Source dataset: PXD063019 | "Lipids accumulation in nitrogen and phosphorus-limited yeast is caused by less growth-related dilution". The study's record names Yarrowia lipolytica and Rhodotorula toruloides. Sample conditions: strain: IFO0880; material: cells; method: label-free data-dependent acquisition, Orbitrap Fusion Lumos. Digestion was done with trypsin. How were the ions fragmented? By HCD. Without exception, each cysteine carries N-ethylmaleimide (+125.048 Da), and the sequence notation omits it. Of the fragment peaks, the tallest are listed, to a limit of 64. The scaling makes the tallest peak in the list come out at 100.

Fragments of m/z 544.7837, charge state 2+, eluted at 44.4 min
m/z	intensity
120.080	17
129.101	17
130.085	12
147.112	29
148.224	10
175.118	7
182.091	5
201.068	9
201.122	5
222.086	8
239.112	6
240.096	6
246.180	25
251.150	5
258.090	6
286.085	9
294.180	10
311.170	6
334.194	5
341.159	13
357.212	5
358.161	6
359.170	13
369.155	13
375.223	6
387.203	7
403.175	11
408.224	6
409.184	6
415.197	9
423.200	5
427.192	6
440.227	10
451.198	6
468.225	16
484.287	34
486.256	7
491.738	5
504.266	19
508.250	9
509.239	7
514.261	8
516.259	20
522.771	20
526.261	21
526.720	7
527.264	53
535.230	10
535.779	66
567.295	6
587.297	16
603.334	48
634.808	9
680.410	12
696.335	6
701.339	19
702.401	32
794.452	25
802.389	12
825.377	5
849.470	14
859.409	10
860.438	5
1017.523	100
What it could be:
- AQ(-nh3)GFVVEEVK, 60%
- AGQ(-nh3)FVVEEVK, 10%
- anything else, 30%
The order of two neighbouring residues is in doubt.
Neutral mass: 1087.553 Da
Assigned peaks for the first candidate: {"y1+": 147.112, "y2+": 246.180, "y3+": 375.223, "y4+": 504.266, "y5+": 603.334, "y6+": 702.401, "y7+": 849.470, "y9+": 1017.523, "b3+": 240.096, "y1-H2O+": 129.101, "y1-NH3+": 130.085, "y3-H2O+": 357.212, "y4-H2O+": 486.256, "b3-H2O+": 222.086, "b4-H2O+": 369.155, "b5-H2O+": 468.225, "b6-H2O+": 567.295, "b7-H2O+": 696.335, "b8-H2O+": 825.377, "p-H2O++": 535.779, "VEE internal": 358.161, "Q(-nh3)GFV internal": 415.197, "imm(F)": 120.080}